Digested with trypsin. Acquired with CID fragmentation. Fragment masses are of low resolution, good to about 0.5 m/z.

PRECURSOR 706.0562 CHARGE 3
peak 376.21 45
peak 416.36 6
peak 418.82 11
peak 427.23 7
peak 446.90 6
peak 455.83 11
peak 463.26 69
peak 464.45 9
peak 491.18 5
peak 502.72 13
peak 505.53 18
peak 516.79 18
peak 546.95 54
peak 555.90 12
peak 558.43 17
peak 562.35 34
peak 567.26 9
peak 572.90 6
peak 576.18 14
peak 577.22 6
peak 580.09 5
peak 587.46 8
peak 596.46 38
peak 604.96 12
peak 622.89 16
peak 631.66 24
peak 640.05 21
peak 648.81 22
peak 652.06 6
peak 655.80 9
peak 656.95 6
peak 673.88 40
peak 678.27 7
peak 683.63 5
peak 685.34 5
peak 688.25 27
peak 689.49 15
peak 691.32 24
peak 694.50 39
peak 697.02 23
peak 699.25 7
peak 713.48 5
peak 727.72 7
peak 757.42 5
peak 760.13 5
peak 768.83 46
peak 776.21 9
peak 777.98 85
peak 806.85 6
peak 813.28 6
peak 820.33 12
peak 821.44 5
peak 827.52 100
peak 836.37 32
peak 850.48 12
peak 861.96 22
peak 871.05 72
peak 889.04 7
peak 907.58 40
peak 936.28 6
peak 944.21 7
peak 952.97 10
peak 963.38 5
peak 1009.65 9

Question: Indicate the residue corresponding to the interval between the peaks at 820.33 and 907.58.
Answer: Taking the difference yields 87.25, in agreement with serine (S), residue mass 87.03.

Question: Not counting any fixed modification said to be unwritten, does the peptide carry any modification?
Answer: Yes; a TMT 6/10/11-plex tag on the N-terminus and a TMT 6/10/11-plex tag on K15.

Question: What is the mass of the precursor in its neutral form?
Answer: Mass (neutral) 2115.147 Da, computed as (m/z − 1.00728) × 3.

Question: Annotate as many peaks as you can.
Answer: 376.21 y1, 463.26 y2, 562.35 y3, 691.32 y4, 820.33 y5, 907.58 y6, 455.83 b6 2+, 1009.65 b7, 505.53 b7 2+, 555.90 b8 2+, 648.81 b10 2+, 713.48 b11 2+, 777.98 b12 2+, 827.52 b13 2+, 871.05 b14 2+, 546.95 b8-H2O 2+, 596.46 b9-H2O 2+, 768.83 b12-H2O 2+, 861.96 b14-H2O 2+, 464.45 y2 isotope

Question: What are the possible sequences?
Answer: (+229.16)-LEHETAVTVSEEVSK(+229.16)
Confidence: 99%
Other possibilities: none

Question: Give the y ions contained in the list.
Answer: y1, y2, y3, y4, y5 and y6.